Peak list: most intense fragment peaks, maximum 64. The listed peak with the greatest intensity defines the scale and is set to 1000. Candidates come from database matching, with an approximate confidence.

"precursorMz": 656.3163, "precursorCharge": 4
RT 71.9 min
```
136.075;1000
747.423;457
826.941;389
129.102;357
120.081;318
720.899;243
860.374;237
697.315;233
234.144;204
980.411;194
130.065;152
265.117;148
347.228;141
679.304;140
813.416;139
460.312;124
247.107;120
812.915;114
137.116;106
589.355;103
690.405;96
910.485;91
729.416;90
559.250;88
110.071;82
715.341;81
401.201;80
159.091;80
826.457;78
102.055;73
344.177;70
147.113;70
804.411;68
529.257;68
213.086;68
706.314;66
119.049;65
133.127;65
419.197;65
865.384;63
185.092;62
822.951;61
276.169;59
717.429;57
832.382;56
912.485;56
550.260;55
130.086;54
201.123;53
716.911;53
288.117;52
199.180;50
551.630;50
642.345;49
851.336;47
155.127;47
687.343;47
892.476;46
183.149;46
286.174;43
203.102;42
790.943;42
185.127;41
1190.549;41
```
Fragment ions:
- 136.075: imm. Y
- 747.423: y7
- 129.102: y1-H2O
- 120.081: imm. F
- 697.315: b5
- 234.144: y2
- 980.411: b7-H2O
- 265.117: a2
- 347.228: y3
- 679.304: b5-H2O
- 813.416: y14²⁺ isotope
- 460.312: y4
- 812.915: y14²⁺
- 589.355: y5
- 690.405: y6
- 910.485: y8
- 729.416: y7-H2O
- 559.250: internal-KEWD
- 715.341: internal-PLKDC[Carbamidomethyl]T
- 401.201: internal-GTEI
- 159.091: imm. W
- 102.055: a1
- 147.113: y1
- 213.086: internal-DP
- 865.384: b6-H2O
- 185.092: internal-DP-CO
- 276.169: internal-FK
- 550.260: b4-H2O
- 130.086: y1-NH3
- 201.123: internal-IS
- 288.117: internal-GTE
- 892.476: y8-H2O
- 286.174: y5-H2O²⁺
- 1190.549: b9-H2O
Candidate peptides:
1. EYFKEWDPLKDC[Carbamidomethyl]TYGTEIISK - confident, 99%
Modifications: carbamidomethylation on C12
Elemental formula: C120H176N26O38S
Theoretical neutral mass: 2621.2360 Da
Intensity explained: 66%
Cleavages seen: 10 of 20
Protein: Tuftelin-interacting protein 11 (TFIP11, Q9UBB9)
Protein positions: 434-454
Measured neutral mass: 2621.236 Da

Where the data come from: The sample under study is from Homo sapiens. The sample: extract: whole proteome; method: triplex SILAC (light/medium/heavy), basic reversed-phase fractionation, Q Exactive; silac mix: light lenalidomide 1 uM, medium lenalidomide 10 uM, heavy DMSO; fraction: 11. Proteins were proteolysed with trypsin. For these spectra the fragmentation method was HCD.